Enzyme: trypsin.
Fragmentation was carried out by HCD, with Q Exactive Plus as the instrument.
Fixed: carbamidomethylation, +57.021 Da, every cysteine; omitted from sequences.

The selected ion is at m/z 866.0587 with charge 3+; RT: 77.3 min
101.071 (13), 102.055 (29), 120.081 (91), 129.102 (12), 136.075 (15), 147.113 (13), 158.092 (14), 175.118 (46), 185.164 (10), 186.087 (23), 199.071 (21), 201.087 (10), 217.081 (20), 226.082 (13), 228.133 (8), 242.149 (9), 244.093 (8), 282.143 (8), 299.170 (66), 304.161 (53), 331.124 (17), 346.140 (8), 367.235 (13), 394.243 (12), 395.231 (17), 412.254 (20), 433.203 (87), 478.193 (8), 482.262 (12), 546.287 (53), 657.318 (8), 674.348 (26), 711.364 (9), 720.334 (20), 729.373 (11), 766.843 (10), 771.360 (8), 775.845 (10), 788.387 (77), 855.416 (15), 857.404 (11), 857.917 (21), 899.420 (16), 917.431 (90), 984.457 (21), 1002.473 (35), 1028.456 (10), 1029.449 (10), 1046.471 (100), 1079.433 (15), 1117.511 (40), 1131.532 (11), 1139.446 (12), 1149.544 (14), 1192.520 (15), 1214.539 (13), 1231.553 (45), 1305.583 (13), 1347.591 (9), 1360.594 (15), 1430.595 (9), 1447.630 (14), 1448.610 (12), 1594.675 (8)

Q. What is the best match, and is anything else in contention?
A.
1) QGLLSTEGSEFSENAEENQIEER (99%)

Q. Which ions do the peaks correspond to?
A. 1046.471 = y8+, 120.081 = immonium F, 917.431 = y7+, 433.203 = y3+, 788.387 = y6+, 299.170 = b3+, 304.161 = y2+, 546.287 = y4+, 175.118 = y1+, 1231.553 = y10+, 1117.511 = y9+, 1002.473 = b10+, 102.055 = immonium E, 674.348 = y5+, 186.087 = b2+, 984.457 = b10-H2O+, 199.071 = internal SE-H2O, 412.254 = b4+, 217.081 = internal SE, 331.124 = internal SEN, 395.231 = b4-NH3+, 899.420 = y7-H2O+, 1360.594 = y11+, 855.416 = b9-H2O+, 1447.630 = y12+, 158.092 = a2+, 1149.544 = b11+, 101.071 = a1+, 226.082 = internal EN-H2O, 394.243 = b4-H2O+, 482.262 = b5-NH3+, 729.373 = b7+, 1131.532 = b11-H2O+, 1029.449 = y8-NH3+, 1028.456 = y8-H2O+, 201.087 = internal AE, 1430.595 = y12-NH3+, 242.149 = internal QI, 711.364 = b7-H2O+, 244.093 = internal EN, 282.143 = b3-NH3+, 771.360 = y6-NH3+, 478.193 = internal FSEN, 657.318 = y5-NH3+